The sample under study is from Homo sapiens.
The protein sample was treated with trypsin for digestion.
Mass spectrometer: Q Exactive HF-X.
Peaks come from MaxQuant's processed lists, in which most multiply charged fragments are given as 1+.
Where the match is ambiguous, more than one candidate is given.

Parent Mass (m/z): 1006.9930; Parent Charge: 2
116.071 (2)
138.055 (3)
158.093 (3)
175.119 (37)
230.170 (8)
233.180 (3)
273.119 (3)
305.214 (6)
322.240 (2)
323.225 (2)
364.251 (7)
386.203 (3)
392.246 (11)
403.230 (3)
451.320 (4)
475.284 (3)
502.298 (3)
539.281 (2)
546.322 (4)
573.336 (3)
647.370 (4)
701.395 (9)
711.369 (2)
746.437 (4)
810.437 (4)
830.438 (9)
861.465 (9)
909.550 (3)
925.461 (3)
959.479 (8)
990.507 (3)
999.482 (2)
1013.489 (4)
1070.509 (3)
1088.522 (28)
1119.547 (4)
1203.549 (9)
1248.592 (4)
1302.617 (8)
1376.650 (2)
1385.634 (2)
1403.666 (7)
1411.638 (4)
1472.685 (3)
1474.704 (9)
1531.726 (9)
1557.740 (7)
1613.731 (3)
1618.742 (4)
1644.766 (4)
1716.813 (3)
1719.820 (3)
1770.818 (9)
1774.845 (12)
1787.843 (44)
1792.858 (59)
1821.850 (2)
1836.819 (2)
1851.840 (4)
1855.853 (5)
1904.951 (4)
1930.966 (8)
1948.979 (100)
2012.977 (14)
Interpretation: [+304.2071]-SM[+15.9949]ATVDEEEQAVLDR (prob. 99%)
Modified residues: a TMTpro tag on the N-terminus and oxidation on M2; Chemical formula: C76[13C]7H138N20[15N]2O33S; Cleavages seen: 13 of 14; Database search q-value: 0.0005; From protein: NudC domain-containing protein 3 (NUDCD3, Q8IVD9); Taxon: Homo sapiens
Explained peaks:
116.071 (2) [?]
138.055 (3) [?]
158.093 (3) [y1-NH3+]
175.119 (37) [y1+]
230.170 (8) [?]
233.180 (3) [?]
273.119 (3) [y2-NH3+]
305.214 (6) [intact tag]
322.240 (2) [?]
323.225 (2) [?]
364.251 (7) [a1+]
386.203 (3) [y3-NH3+]
392.246 (11) [b1+]
403.230 (3) [y3+]
451.320 (4) [?]
475.284 (3) [b2-CH4SO+]
502.298 (3) [y4+]
539.281 (2) [b2+]
546.322 (4) [b3-CH4SO+]
573.336 (3) [y5+]
647.370 (4) [b4-CH4SO+]
701.395 (9) [y6+]
711.369 (2) [b4+]
746.437 (4) [b5-CH4SO+]
810.437 (4) [b5+]
830.438 (9) [y7+]
861.465 (9) [b6-CH4SO+]
909.550 (3) [?]
925.461 (3) [b6+]
959.479 (8) [y8+]
990.507 (3) [b7-CH4SO+]
999.482 (2) [?]
1013.489 (4) [?]
1070.509 (3) [y9-H2O+]
1088.522 (28) [y9+]
1119.547 (4) [b8-CH4SO+]
1203.549 (9) [y10+]
1248.592 (4) [b9-CH4SO+]
1302.617 (8) [y11+]
1376.650 (2) [b10-CH4SO+]
1385.634 (2) [?]
1403.666 (7) [y12+]
1411.638 (4) [?]
1472.685 (3) [?]
1474.704 (9) [y13+]
1531.726 (9) [?]
1557.740 (7) [y14-CH4SO+]
1613.731 (3) [?]
1618.742 (4) [?]
1644.766 (4) [?]
1716.813 (3) [?]
1719.820 (3) [?]
1770.818 (9) [?]
1774.845 (12) [?]
1787.843 (44) [?]
1792.858 (59) [?]
1821.850 (2) [b14-NH3+]
1836.819 (2) [?]
1851.840 (4) [?]
1855.853 (5) [?]
1904.951 (4) [?]
1930.966 (8) [?]
1948.979 (100) [?]
2012.977 (14) [precursor+]